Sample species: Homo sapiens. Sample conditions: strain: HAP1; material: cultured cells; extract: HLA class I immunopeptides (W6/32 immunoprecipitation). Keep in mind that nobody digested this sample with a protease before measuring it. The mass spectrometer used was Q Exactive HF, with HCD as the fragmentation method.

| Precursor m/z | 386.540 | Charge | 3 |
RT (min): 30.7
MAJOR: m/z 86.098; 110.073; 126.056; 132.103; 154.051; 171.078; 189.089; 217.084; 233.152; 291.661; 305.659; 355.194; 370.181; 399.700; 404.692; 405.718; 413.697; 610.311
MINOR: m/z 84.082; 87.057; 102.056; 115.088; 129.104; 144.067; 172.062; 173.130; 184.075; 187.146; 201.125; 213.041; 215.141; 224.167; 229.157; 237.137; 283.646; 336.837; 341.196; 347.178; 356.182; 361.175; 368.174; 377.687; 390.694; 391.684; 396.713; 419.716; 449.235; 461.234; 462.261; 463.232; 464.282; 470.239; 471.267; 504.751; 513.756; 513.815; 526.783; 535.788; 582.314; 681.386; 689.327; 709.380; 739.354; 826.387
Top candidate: SESRQTHVTL
P(correct): 99%
Other candidates: none
Chemical formula: C47H80N16O18; Bonds covered: 6 of 9; Measured neutral mass: 1156.598 Da
Fragment annotation: 86.098 (imm(L/I)), 189.089 (a2+), 132.103 (y1+), 413.697 (b7++), 233.152 (y2+), 110.073 (imm(H)), 217.084 (b2+), 404.692 (b7-H2O++), 471.267 (y8++), 201.125 (internal-VT), 463.232 (b8++), 826.387 (b7+), 462.261 (y8-H2O++), 504.751 (b9-H2O++), 689.327 (b6+), 513.756 (b9++), 102.056 (imm(E)), 215.141 (y2-H2O+), 526.783 (y9-H2O++), 535.788 (y9++), 173.130 (internal-VT-CO), 237.137 (internal-HV)